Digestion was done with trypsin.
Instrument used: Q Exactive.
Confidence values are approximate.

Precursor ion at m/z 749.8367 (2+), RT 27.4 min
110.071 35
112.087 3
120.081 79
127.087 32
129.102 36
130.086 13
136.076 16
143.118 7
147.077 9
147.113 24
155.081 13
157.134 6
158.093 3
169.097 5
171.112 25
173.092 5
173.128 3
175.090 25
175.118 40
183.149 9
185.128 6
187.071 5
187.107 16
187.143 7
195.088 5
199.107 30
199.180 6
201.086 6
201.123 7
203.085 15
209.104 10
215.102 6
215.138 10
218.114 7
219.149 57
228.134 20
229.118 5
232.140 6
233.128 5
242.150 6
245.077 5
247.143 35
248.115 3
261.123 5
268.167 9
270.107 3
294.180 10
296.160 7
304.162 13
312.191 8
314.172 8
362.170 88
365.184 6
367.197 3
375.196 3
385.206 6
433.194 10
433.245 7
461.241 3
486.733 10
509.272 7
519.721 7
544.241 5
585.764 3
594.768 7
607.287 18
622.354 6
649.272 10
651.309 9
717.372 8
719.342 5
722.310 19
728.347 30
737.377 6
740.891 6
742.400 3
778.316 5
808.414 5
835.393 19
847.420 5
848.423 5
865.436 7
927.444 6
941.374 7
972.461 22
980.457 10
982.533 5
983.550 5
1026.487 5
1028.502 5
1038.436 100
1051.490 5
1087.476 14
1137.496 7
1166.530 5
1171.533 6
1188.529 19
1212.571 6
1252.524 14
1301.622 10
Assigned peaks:
* 112.09 = imm(R-NH3)
* 120.08 = imm(F)
* 136.08 = imm(Y)
* 158.09 = y1-NH3
* 175.12 = y1
* 219.15 = a2
* 247.14 = b2
* 304.16 = y2
* 314.17 = int VDV
* 362.17 = b3
* 433.25 = a4
* 461.24 = b4
* 519.72 = y8++
* 649.27 = y5
* 778.32 = y6
* 941.37 = y7
* 1038.44 = y8
* 1137.50 = y9
* 1252.52 = y10
Top candidate: FVDVPYETDEER [0.99]
Mods: none | Elemental formula: C66H95N15O25 | Precursor error: -2.3 ppm | Matched intensity: 38% | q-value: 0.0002 | Measured neutral mass: 1497.659 Da | Order not shown by the fragments: F1-V2, T8-E10